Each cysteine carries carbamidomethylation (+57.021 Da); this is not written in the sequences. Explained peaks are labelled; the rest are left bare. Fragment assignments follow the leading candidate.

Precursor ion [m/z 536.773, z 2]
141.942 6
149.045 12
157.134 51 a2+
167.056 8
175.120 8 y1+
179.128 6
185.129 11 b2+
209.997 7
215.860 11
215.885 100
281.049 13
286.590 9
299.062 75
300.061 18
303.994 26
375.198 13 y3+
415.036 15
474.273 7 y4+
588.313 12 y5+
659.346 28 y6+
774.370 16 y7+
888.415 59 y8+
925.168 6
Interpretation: AINDANVAER, probability 0.99
Mods: none; Formula: C43H73N15O17; Calculated mass: 1071.5309 Da; Intensity explained: 39%; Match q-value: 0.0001; Source protein: Alpha-mannosidase 2x isoform X1 (man2a2, A0AC58IXE3); Location: 390-399; Precursor neutral mass: 1071.531 Da

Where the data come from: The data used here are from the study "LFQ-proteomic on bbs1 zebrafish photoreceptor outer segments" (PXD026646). organism=Danio rerio. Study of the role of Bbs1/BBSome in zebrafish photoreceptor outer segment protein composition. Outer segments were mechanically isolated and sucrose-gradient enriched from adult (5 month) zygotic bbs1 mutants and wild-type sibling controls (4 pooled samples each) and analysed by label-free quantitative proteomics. Recorded for this sample: material: photoreceptor outer segments (retina); genotype: bbs1 knockout; time: adult, 5 months; extract: sucrose gradient enriched outer segments. Peptides were produced with trypsin as the protease. The measurements used Q Exactive HF as the mass spectrometer and HCD for fragmentation.